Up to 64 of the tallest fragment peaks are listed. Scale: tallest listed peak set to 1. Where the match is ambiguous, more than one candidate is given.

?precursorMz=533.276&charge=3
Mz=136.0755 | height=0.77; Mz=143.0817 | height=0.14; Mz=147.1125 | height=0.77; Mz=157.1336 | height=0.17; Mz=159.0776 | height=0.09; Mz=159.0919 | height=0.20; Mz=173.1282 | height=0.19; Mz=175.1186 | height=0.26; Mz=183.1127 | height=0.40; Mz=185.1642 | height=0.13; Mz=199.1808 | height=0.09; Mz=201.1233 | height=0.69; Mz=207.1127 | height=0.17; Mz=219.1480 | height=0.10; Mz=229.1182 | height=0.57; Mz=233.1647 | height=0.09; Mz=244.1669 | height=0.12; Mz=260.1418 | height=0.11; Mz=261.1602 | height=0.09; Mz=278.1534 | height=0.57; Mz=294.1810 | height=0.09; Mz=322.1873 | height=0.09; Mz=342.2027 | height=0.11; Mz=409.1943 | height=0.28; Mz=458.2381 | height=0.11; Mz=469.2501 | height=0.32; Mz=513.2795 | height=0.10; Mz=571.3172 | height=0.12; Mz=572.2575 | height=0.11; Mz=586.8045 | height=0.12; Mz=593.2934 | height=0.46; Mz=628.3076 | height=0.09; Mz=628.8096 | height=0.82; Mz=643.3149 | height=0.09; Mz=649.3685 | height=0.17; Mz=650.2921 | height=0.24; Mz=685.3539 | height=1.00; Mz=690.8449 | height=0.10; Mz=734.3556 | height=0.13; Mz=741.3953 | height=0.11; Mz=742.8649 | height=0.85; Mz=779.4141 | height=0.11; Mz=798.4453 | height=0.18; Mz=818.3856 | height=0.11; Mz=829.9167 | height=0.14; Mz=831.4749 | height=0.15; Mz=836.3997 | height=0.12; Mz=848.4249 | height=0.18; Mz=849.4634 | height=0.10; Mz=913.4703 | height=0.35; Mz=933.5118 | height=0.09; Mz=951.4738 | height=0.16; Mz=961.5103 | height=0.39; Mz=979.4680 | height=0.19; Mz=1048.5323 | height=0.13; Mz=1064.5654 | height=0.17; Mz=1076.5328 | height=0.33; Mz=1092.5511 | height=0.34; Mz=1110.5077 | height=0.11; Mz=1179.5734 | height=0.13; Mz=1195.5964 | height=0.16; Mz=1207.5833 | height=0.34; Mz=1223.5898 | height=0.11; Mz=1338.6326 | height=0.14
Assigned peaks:
147.1125,y1 +K
278.1534,y2 +M
409.1943,y3 +M
572.2575,y4 +Y
593.2934,y10(2+)
628.8096,y11(2+) +A
685.3539,y12(2+) +L
742.8649,y13(2+) +D
229.1182,b2 +LD
342.2027,b3 +L
741.3953,b7
260.1418,y2-H2O
734.3556,y13-NH3(2+)
586.8045,b11-NH3(2+)
201.1233,a2
136.0755,Y immonium
Assignment: LDLAGRDLTAYMMK [very strong]
Modifications: none
Formula: C69H116N18O21S2
Calculated mass: 1596.8004 Da
Share of listed intensity explained: 48%
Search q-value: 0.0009

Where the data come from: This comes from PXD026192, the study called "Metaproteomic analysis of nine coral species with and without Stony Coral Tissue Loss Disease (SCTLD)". Sample conditions: organism: Pseudodiploria strigosa; material: coral nubbin (tissue with skeleton). The proteins were cleaved with trypsin. For these measurements the instrument was Orbitrap Fusion Lumos.